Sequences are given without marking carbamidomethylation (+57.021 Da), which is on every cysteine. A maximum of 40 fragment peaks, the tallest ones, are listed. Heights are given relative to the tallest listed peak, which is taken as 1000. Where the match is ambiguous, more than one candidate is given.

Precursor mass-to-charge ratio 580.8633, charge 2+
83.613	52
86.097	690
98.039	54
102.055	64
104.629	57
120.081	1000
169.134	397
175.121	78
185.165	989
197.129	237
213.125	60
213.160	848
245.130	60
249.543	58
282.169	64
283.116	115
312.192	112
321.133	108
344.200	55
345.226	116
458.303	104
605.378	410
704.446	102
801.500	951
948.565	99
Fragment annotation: {"y(1) +R": 175.121, "y(3) +GL": 345.226, "y(5) +FL": 605.378, "y(6) +V": 704.446, "y(7) +P": 801.500, "y(8) +F": 948.565, "b(2) +VL": 213.160, "a(2)": 185.165, "internal PV-CO": 169.134, "internal PV": 197.129, "internal FP": 245.130, "internal FPV": 344.200, "immonium L/I": 86.097, "immonium F": 120.081}
Putative peptide: VLFPVFLGLR (prob. 0.99)
Monoisotopic mass: 1159.7118 Da
Precursor mass error: +0.3 ppm
Bond coverage: 6 of 9
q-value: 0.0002
Protein: Aminopeptidase (SMACR_00380, A0A8S8ZP02)
Location: 597-606
Taxon: Sordaria macrospora
Residues the ladder does not order: V1-L2, F6-L7, G8-L9

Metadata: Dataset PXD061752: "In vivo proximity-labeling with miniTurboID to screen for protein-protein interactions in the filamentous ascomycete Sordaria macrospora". Source organism: Sordaria macrospora. Proteolysis: trypsin. What were the spectra measured on? Q Exactive HF. Fragments with a clear isotope pattern were recalculated as singly charged ions.